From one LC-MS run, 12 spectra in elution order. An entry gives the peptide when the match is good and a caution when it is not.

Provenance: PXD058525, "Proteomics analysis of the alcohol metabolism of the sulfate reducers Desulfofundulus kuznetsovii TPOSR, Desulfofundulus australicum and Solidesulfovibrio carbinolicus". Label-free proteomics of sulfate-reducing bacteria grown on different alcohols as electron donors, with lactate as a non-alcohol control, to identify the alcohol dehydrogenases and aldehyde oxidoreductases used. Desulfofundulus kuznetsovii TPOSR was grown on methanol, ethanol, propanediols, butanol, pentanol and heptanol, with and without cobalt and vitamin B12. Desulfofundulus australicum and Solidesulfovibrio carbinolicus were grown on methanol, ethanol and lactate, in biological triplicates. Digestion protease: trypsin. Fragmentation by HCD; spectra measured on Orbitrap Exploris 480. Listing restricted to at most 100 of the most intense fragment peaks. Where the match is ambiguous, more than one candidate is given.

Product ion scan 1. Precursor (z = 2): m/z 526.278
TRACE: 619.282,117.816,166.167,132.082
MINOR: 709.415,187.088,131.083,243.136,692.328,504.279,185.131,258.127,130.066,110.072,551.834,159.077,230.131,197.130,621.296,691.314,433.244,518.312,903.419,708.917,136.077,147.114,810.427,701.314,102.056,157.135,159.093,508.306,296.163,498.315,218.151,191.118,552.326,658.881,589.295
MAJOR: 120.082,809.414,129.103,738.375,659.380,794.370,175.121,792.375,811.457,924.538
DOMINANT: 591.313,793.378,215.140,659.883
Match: ELAFSASQAK (secure)
Calculated mass: 1050.5346 Da | Intensity explained: 33% | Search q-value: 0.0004
Peak assignments: 147.114 -> y1 +K, 218.151 -> y2 +A, 433.244 -> y4 +SQ, 504.279 -> y5 +A, 591.313 -> y6 +S, 296.163 -> y6^2+, 809.414 -> y8 +AF, 243.136 -> b2 +EL, 129.103 -> y1-H2O, 102.056 -> a1, 215.140 -> a2, 120.082 -> imm F

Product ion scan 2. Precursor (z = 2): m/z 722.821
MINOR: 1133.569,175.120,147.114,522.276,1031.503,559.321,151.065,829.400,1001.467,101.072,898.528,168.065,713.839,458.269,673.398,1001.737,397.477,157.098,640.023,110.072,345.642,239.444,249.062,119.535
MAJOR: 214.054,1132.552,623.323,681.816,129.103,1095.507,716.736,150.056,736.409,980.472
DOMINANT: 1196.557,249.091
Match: TM[Oxidation]TDDEITSM[Oxidation]LR (secure)
Calculated mass: 1443.6221 Da | Intensity explained: 47% | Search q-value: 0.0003
Peak assignments: 175.120 -> y1 +R, 522.276 -> y4 +SM[Oxidation]L, 623.323 -> y5 +T, 736.409 -> y6 +I, 980.472 -> y8 +DE, 1095.507 -> y9 +D, 1196.557 -> y10 +T, 249.091 -> b2 +TM[Oxidation], 559.321 -> y5-CH4SO, 1031.503 -> y9-CH4SO, 1132.552 -> y10-CH4SO

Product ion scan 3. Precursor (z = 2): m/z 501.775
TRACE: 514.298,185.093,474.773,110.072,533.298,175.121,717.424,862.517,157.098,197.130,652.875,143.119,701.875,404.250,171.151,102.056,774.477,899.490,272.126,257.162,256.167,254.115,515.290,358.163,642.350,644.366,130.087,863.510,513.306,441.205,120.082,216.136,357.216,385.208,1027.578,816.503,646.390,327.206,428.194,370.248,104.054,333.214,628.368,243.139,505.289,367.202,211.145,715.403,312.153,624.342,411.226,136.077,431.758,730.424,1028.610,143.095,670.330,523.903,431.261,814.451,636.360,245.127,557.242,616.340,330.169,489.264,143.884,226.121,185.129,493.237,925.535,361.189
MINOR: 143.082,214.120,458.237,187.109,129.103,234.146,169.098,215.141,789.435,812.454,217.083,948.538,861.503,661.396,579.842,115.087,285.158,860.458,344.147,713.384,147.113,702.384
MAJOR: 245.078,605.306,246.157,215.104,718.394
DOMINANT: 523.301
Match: AAAALFPDAR (secure)
Calculated mass: 1001.5294 Da | Intensity explained: 28% | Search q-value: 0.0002
Peak assignments: 175.121 -> y1 +R, 246.157 -> y2 +A, 361.189 -> y3 +D, 458.237 -> y4 +P, 605.306 -> y5 +F, 718.394 -> y6 +L, 789.435 -> y7 +A, 860.458 -> y8 +A, 143.082 -> b2 +AA, 214.120 -> b3 +A, 285.158 -> b4 +A, 441.205 -> y4-NH3, 624.342 -> b7-H2O, 115.087 -> a2, 257.162 -> a4, 256.167 -> AAL internal, 327.206 -> AAAL internal, 120.082 -> imm F
Likely also present: VDELPSSIKEAVSK [z=3] - 147.113 -> y1, 215.104 -> b2, 234.146 -> y2, 333.214 -> y3, 344.147 -> b3, 404.250 -> y4, 533.298 -> y5, 661.396 -> y6, 774.477 -> y7, 861.503 -> y8, 948.538 -> y9

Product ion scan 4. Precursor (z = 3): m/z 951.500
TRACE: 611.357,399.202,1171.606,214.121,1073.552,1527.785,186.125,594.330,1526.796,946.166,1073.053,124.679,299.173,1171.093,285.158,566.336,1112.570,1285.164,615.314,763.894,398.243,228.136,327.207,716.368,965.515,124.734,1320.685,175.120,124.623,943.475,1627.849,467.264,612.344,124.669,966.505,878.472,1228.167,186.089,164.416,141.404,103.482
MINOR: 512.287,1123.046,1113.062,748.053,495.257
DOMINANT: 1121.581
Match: NVANLVPPYEKTPGNHGVSAAVEYAVR (probable)
Calculated mass: 2851.4617 Da | Intensity explained: 71% | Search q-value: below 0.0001
Peak assignments: 175.120 -> y1 +R, 878.472 -> y8, 965.515 -> y9 +S, 1526.796 -> y15, 763.894 -> y15^2+, 1627.849 -> y16 +T, 1073.053 -> y20^2+, 1121.581 -> y21^2+ +P, 214.121 -> b2 +NV, 285.158 -> b3 +A, 399.202 -> b4 +N, 512.287 -> b5 +L, 611.357 -> b6 +V, 1112.570 -> y21-H2O^2+, 1113.062 -> y21-NH3^2+, 495.257 -> b5-NH3, 594.330 -> b6-NH3, 186.125 -> a2, 186.089 -> AN internal, 228.136 -> NL internal, 299.173 -> ANL internal, 327.207 -> NLV internal, 398.243 -> VANL internal, 716.368 -> PPYEKT internal, 1073.552 -> y20^2+ isotope

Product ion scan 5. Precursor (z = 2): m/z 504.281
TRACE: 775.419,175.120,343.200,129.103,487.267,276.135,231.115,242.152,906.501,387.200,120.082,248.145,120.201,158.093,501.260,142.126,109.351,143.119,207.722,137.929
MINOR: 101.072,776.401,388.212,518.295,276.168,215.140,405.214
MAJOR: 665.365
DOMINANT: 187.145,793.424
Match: TLQFLETR (secure)
Calculated mass: 1006.5447 Da | Intensity explained: 93% | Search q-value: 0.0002
Peak assignments: 175.120 -> y1 +R, 276.168 -> y2 +T, 405.214 -> y3 +E, 518.295 -> y4 +L, 665.365 -> y5 +F, 793.424 -> y6 +Q, 906.501 -> y7 +L, 215.140 -> b2 +TL, 343.200 -> b3 +Q, 158.093 -> y1-NH3, 387.200 -> y3-H2O, 775.419 -> y6-H2O, 776.401 -> y6-NH3, 388.212 -> y6-H2O^2+, 187.145 -> a2, 242.152 -> LQ internal, 276.135 -> QF internal, 101.072 -> imm Q, 120.082 -> imm F

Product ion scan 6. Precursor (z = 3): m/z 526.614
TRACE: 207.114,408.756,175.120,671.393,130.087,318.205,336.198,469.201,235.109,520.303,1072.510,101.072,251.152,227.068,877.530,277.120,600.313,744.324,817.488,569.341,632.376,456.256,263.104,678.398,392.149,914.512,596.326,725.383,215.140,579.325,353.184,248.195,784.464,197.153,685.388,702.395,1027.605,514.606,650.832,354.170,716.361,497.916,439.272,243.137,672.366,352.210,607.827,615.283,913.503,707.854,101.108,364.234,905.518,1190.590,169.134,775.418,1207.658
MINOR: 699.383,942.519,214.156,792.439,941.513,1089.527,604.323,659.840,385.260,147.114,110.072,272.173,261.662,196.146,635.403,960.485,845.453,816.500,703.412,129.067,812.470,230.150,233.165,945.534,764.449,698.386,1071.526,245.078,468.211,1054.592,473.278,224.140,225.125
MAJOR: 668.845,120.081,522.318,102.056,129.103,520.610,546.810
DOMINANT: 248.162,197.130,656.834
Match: QIEDFELARLDTK (secure)
Calculated mass: 1576.8097 Da | Intensity explained: 51% | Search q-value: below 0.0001
Peak assignments: 147.114 -> y1 +K, 248.162 -> y2 +T, 632.376 -> y5 +RLD, 703.412 -> y6 +A, 352.210 -> y6^2+, 816.500 -> y7 +L, 408.756 -> y7^2+, 945.534 -> y8 +E, 473.278 -> y8^2+, 546.810 -> y9^2+ +F, 604.323 -> y10^2+ +D, 668.845 -> y11^2+ +E, 725.383 -> y12^2+ +I, 716.361 -> b12^2+, 129.103 -> y1-H2O, 130.087 -> y1-NH3, 230.150 -> y2-H2O, 659.840 -> y11-H2O^2+, 224.140 -> b2-H2O, 225.125 -> b2-NH3, 353.184 -> b3-H2O, 354.170 -> b3-NH3, 468.211 -> b4-H2O, 469.201 -> b4-NH3, 615.283 -> b5-H2O, 744.324 -> b6-H2O, 656.834 -> b11-H2O^2+, 707.854 -> b12-NH3^2+, 101.072 -> a1, 214.156 -> a2, 520.610 -> precursor-H2O^3+, 215.140 -> IE-CO internal, 227.068 -> ED-H2O internal, 235.109 -> DF-CO internal, 243.137 -> IE internal, 245.078 -> ED internal, 263.104 -> DF internal, 277.120 -> FE internal, 392.149 -> EDF internal, 456.256 -> ARLD internal, 101.108 -> imm K, 102.056 -> imm E, 120.081 -> imm F
Likely also present: ASLRDGVLELHLPR [z=3] - 175.120 -> y1, 272.173 -> y2, 385.260 -> y3, 522.318 -> y4, 600.313 -> b6, 635.403 -> y5, 699.383 -> b7, 764.449 -> y6, 812.470 -> b8, 877.530 -> y7, 941.513 -> b9, 1054.592 -> b10

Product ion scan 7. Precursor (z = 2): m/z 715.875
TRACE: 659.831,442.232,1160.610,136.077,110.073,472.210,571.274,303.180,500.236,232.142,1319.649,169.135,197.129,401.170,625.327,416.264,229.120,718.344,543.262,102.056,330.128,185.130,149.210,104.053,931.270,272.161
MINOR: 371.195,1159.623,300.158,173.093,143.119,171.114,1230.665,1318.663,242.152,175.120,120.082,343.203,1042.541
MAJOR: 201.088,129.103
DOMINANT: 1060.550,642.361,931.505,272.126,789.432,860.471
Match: AEAVEAAFPELAGR (secure)
Calculated mass: 1429.7201 Da | Intensity explained: 82% | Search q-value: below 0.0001
Peak assignments: 175.120 -> y1 +R, 232.142 -> y2 +G, 303.180 -> y3 +A, 416.264 -> y4 +L, 642.361 -> y6 +PE, 789.432 -> y7 +F, 860.471 -> y8 +A, 931.505 -> y9 +A, 1060.550 -> y10 +E, 1159.623 -> y11 +V, 1230.665 -> y12 +A, 201.088 -> b2 +AE, 272.126 -> b3 +A, 371.195 -> b4 +V, 500.236 -> b5 +E, 571.274 -> b6 +A, 1042.541 -> y10-H2O, 173.093 -> a2, 343.203 -> a4, 143.119 -> AV-CO internal, 171.114 -> AV internal, 185.130 -> LA internal, 229.120 -> VE internal, 242.152 -> LAG internal, 300.158 -> EAV internal, 102.056 -> imm E, 120.082 -> imm F

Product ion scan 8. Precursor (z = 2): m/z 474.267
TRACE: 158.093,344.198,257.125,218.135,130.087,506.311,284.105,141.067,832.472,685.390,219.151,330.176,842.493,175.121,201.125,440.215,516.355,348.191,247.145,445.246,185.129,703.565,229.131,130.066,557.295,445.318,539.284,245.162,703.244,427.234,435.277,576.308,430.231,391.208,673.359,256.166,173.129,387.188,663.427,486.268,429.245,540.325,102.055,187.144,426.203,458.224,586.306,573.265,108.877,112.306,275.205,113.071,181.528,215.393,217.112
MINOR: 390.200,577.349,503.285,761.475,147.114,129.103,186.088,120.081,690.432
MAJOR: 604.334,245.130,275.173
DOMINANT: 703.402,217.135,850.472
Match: FPVSELQK (favoured)
Peak assignments: 147.114 -> y1 +K, 275.173 -> y2 +Q, 604.334 -> y5 +SEL, 703.402 -> y6 +V, 245.130 -> b2 +FP, 344.198 -> b3 +V, 673.359 -> b6 +SEL, 129.103 -> y1-H2O, 130.087 -> y1-NH3, 685.390 -> y6-H2O, 217.135 -> a2, 458.224 -> SELQ internal, 102.055 -> imm E, 120.081 -> imm F
Likely also present: NAALAAIFR [z=2] - 175.121 -> y1, 186.088 -> b2, 257.125 -> b3, 435.277 -> y3, 506.311 -> y4, 577.349 -> y5, 690.432 -> y6, 761.475 -> y7

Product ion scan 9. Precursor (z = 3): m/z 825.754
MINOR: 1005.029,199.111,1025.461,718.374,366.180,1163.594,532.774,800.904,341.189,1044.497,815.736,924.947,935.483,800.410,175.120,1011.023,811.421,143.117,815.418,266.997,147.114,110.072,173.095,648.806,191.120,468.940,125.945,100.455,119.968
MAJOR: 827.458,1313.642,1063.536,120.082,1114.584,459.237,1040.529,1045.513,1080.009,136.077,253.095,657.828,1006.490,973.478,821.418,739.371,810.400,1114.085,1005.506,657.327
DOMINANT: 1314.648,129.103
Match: AFAKDVMTAAGVPTAAYASFTDAAK (probable)
Calculated mass: 2474.2152 Da | Intensity explained: 48% | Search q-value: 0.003
Peak assignments: 147.114 -> y1 +K, 739.371 -> y7, 810.400 -> y8 +A, 973.478 -> y9 +Y, 1044.497 -> y10 +A, 1313.642 -> y13 +PTA, 657.327 -> y13^2+, 935.483 -> b9, 1006.490 -> b10 +A, 1063.536 -> b11 +G, 129.103 -> y1-H2O, 648.806 -> y13-NH3^2+, 459.237 -> b9-H2O^2+, 1045.513 -> b11-H2O, 191.120 -> a2, 120.082 -> imm F, 136.077 -> imm Y, 657.828 -> y13^2+ isotope, 1314.648 -> y13 isotope

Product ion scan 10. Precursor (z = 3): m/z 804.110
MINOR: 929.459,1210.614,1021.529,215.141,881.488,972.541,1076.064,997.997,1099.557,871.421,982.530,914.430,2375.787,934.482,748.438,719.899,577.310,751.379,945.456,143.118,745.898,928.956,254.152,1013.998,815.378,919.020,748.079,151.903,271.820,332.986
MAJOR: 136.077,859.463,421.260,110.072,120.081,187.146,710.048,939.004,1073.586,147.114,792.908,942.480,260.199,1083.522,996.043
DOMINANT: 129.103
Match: GLLHLDVMTATGKTLGENLADLK (probable)
Calculated mass: 2409.2937 Da | Intensity explained: 39% | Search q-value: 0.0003
Peak assignments: 147.114 -> y1 +K, 260.199 -> y2 +L, 859.463 -> y8, 972.541 -> y9 +L, 1073.586 -> y10 +T, 881.488 -> y17^2+, 939.004 -> y18^2+ +D, 421.260 -> b4, 748.438 -> b7 +LDV, 719.899 -> b14^2+, 1076.064 -> b21^2+, 129.103 -> y1-H2O, 143.118 -> a2, 110.072 -> imm H

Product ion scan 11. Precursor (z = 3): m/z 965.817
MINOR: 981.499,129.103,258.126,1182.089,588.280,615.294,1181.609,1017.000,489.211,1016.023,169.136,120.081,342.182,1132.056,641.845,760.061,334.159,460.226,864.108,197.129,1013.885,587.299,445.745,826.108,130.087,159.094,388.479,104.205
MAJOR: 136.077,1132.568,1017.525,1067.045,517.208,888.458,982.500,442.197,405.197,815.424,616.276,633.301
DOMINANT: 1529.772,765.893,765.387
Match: AGYGANVMVAWFVPEEDVDRVGAIMAK (uncertain)
Peak assignments: 1529.772 -> y14, 765.387 -> y14^2+, 888.458 -> y16^2+ +FV, 981.499 -> y17^2+ +W, 1181.609 -> y21^2+, 633.301 -> b7, 129.103 -> y1-H2O, 130.087 -> y1-NH3, 517.208 -> b6-NH3, 615.294 -> b7-H2O, 616.276 -> b7-NH3, 169.136 -> VP-CO internal, 197.129 -> VP internal, 258.126 -> AW internal, 334.159 -> WF internal, 405.197 -> AWF internal, 120.081 -> imm F, 136.077 -> imm Y, 159.094 -> imm W, 765.893 -> y14^2+ isotope

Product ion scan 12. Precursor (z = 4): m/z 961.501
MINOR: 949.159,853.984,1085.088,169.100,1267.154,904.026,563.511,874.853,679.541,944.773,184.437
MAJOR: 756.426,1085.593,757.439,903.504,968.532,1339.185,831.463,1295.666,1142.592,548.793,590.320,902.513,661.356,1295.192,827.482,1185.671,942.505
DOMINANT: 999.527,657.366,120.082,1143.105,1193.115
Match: APFELVVADGPASGFTDSFEVAEALHAVIAGIAGLDASK (probable)
Calculated mass: 3841.9414 Da | Intensity explained: 66% | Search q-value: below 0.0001
Peak assignments: 590.320 -> y6, 661.356 -> y7 +A, 831.463 -> y9 +GI, 902.513 -> y10 +A, 1185.671 -> y13 +AVI, 853.984 -> y18^2+, 903.504 -> y19^2+ +V, 1085.088 -> y22^2+ +SFE, 1142.592 -> y23^2+ +D, 1193.115 -> y24^2+ +T, 1295.192 -> y26^2+ +GF, 169.100 -> b2 +AP, 657.366 -> b6, 756.426 -> b7 +V, 827.482 -> b8 +A, 942.505 -> b9 +D, 999.527 -> b10 +G, 120.082 -> imm F, 1085.593 -> y22^2+ isotope